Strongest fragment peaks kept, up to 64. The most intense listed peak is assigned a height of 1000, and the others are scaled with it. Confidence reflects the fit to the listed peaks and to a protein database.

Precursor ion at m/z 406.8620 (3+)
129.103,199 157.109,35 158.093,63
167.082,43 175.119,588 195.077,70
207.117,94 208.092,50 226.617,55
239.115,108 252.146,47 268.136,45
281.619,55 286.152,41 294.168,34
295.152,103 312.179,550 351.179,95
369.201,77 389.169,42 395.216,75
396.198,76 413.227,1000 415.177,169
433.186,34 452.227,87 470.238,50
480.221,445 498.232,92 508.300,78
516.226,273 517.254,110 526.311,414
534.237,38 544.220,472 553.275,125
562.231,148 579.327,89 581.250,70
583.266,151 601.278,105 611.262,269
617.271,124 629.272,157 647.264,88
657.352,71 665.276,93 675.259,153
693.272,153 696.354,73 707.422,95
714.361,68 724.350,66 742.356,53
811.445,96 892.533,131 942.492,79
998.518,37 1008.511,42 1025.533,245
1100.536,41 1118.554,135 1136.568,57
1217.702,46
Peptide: EM[Oxidation]REMLTHR
P(correct): 99%
Alternative assignments: none close
Chemical formula: C48H83N17O16S2
Calculated monoisotopic mass: 1217.5645 Da
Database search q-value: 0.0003
Protein's organism: Homo sapiens
Order not fixed by the main ion series: E1-M2
Matched peaks:
129.103,199 [unassigned] 157.109,35 [y1-H2O] 158.093,63 [y1-NH3]
167.082,43 [unassigned] 175.119,588 [y1] 195.077,70 [unassigned]
207.117,94 [y3 2+] 208.092,50 [b3-H2O 2+] 226.617,55 [unassigned]
239.115,108 [int. TH] 252.146,47 [unassigned] 268.136,45 [unassigned]
281.619,55 [b4 2+] 286.152,41 [int. RE] 294.168,34 [y2-H2O]
295.152,103 [y2-NH3] 312.179,550 [y2] 351.179,95 [unassigned]
369.201,77 [unassigned] 389.169,42 [unassigned] 395.216,75 [y3-H2O]
396.198,76 [y3-NH3] 413.227,1000 [y3] 415.177,169 [b3-H2O]
433.186,34 [b3] 452.227,87 [unassigned] 470.238,50 [unassigned]
480.221,445 [unassigned] 498.232,92 [b4-CH4SO] 508.300,78 [y4-H2O]
516.226,273 [unassigned] 517.254,110 [unassigned] 526.311,414 [y4]
534.237,38 [a4] 544.220,472 [b4-H2O] 553.275,125 [unassigned]
562.231,148 [b4] 579.327,89 [unassigned] 581.250,70 [unassigned]
583.266,151 [unassigned] 601.278,105 [unassigned] 611.262,269 [unassigned]
617.271,124 [unassigned] 629.272,157 [b5-CH4SO] 647.264,88 [unassigned]
657.352,71 [y5] 665.276,93 [a5] 675.259,153 [b5-H2O]
693.272,153 [b5] 696.354,73 [unassigned] 707.422,95 [unassigned]
714.361,68 [unassigned] 724.350,66 [unassigned] 742.356,53 [b6-CH4SO]
811.445,96 [unassigned] 892.533,131 [unassigned] 942.492,79 [y7]
998.518,37 [unassigned] 1008.511,42 [unassigned] 1025.533,245 [y8-CH4SO]
1100.536,41 [unassigned] 1118.554,135 [unassigned] 1136.568,57 [unassigned]
1217.702,46 [unassigned]

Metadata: Organism: Homo sapiens. Conditions of this sample: material: lung tumor tissue; clinical group: non-small cell lung carcinoma; extract: MHC class I immunoprecipitation (W6/32), eluted peptides. The samples were not digested with a protease. The measurements were made on orbitrap.